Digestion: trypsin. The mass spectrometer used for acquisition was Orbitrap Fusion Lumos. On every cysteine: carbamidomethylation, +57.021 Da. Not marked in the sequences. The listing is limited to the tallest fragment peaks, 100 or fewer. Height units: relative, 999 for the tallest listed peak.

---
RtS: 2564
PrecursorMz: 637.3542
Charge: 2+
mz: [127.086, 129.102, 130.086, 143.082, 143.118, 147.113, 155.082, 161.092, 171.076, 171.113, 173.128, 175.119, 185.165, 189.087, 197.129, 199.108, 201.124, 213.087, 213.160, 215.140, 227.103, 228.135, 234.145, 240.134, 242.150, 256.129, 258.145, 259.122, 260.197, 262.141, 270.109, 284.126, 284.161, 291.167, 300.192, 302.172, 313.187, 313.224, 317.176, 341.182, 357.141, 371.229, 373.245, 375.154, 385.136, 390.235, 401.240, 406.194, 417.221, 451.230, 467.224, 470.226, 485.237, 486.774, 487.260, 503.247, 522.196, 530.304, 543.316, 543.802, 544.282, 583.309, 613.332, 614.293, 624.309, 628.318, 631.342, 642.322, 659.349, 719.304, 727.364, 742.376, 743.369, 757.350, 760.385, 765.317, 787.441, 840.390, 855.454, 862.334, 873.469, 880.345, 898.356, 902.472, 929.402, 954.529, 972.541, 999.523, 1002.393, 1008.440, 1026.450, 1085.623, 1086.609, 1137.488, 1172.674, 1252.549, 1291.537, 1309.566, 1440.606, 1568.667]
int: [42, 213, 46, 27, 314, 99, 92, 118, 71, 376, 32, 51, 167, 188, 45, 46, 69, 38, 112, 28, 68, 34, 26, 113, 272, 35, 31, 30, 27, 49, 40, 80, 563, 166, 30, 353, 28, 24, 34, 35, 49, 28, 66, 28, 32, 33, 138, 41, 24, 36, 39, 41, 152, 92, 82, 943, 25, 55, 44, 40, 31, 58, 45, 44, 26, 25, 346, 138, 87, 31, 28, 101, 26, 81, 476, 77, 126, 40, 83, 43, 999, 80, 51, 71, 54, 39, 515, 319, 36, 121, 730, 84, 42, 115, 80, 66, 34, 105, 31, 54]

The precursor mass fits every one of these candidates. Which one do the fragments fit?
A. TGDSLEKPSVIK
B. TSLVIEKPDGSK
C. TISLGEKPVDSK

B, sequence TSLVIEKPDGSK.

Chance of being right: 99%
Fragment matches: 129.102 [y1-H2O], 130.086 [y1-NH3], 147.113 [y1], 161.092 [a2], 171.076 [b2-H2O], 173.128 [SL-CO internal], 185.165 [LV-CO internal], 189.087 [b2], 201.124 [SL internal], 213.087 [PD internal], 213.160 [LV internal], 234.145 [y2], 240.134 [EK-H2O internal], 258.145 [EK internal], 270.109 [PDG internal], 284.161 [b3-H2O], 291.167 [y3], 300.192 [SLV internal], 302.172 [b3], 341.182 [KPD internal], 357.141 [PDGS internal], 371.229 [IEK internal], 373.245 [a4], 401.240 [b4], 406.194 [y4], 470.226 [EKPD internal], 485.237 [y5-H2O], 486.774 [y9++], 503.247 [y5], 543.316 [y10++], 613.332 [y6-H2O], 631.342 [y6], 742.376 [y7-H2O], 760.385 [y7], 855.454 [y8-H2O], 873.469 [y8], 954.529 [y9-H2O], 972.541 [y9], 1085.623 [y10]